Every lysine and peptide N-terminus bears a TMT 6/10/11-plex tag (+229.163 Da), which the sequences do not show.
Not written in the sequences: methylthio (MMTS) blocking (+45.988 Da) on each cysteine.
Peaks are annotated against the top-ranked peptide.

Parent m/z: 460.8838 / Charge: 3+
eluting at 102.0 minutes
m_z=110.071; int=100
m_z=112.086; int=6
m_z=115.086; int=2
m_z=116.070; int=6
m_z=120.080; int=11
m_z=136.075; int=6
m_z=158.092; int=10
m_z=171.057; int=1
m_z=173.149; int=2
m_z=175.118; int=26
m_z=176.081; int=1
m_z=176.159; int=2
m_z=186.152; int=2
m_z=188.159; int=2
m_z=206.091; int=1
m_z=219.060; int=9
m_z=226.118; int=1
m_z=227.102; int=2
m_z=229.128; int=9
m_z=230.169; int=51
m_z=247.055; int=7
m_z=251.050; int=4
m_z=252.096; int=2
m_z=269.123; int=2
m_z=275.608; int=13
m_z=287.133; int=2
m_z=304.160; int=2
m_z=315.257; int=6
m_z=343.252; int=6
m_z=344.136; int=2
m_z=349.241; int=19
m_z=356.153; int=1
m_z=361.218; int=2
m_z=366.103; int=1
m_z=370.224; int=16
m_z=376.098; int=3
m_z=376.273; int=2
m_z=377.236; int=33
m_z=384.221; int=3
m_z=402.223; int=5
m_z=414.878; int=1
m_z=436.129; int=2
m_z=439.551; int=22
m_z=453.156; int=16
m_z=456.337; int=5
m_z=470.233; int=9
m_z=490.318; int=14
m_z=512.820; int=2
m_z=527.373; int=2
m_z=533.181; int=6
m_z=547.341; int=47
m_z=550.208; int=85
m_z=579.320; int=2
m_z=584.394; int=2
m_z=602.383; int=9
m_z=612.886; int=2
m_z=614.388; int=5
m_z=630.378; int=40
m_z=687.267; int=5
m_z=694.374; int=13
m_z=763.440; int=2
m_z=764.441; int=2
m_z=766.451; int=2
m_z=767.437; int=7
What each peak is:
| m/z | ion |
|---|---|
| 175.12 | y1 +R |
| 304.16 | y2 +E |
| 453.16 | y3 +C |
| 550.21 | y4 +P |
| 275.61 | y4²⁺ |
| 687.27 | y5 +H |
| 344.14 | y5²⁺ |
| 377.24 | b1 +F |
| 490.32 | b2 +L |
| 547.34 | b3 +G |
| 694.37 | b4 +M(ox) |
| 158.09 | y1-NH3 |
| 287.13 | y2-NH3 |
| 436.13 | y3-NH3 |
| 533.18 | y4-NH3 |
| 630.38 | b4-CH4SO |
| 767.44 | b5-CH4SO |
| 349.24 | a1 |
| 439.55 | precursor-CH4SO³⁺ |
| 219.06 | int PC-CO |
| 247.06 | int PC |
| 376.10 | int PCE |
| 110.07 | imm. H |
| 112.09 | imm. R-NH3 |
| 120.08 | imm. F |
| 230.17 | cleaved tag |
Candidate sequences:
1. FLGM(ox)HPCER (99%)
Chemical formula: C56[13C]4H94N15[15N]O15S3 | Calculated mass: 1379.6351 Da | Error: -4.0 ppm | Order not fixed by the main ion series: none

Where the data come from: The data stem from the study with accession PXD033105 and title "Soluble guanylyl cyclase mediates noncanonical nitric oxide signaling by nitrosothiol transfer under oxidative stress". The study's record names Mus musculus and Rattus norvegicus. The study asks how soluble guanylyl cyclase (GC1) alpha subunit transfers nitrosothiols to other proteins (transnitrosation) under oxidative stress, including to oxidized thioredoxin 1 and RhoA. Cysteine S-nitrosation targets were identified by TMT-labelled quantitative proteomics with biotin-switch enrichment of modified peptides. Enzyme: trypsin. The spectra were recorded on Q Exactive HF.